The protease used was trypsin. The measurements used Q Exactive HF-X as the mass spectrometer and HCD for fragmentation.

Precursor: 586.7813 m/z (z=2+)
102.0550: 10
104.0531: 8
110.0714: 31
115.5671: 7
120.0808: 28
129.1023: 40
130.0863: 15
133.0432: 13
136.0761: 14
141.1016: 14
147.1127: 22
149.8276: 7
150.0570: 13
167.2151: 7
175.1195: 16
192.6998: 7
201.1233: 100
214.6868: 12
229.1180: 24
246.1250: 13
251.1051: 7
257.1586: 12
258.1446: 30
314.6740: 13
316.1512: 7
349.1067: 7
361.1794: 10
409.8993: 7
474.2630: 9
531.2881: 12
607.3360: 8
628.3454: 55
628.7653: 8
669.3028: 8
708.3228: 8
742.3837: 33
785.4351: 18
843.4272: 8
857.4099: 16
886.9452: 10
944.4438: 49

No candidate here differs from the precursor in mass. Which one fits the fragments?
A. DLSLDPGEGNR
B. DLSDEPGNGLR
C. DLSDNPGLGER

Candidate C: DLSDNPGLGER.

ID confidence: 0.99
Ions assigned: 102.06 = immonium E | 175.12 = y1 | 201.12 = a2 | 229.12 = b2 | 314.67 = y6^2 | 316.15 = b3 | 361.18 = y3 | 474.26 = y4 | 531.29 = y5 | 628.35 = y6 | 742.38 = y7 | 857.41 = y8 | 944.44 = y9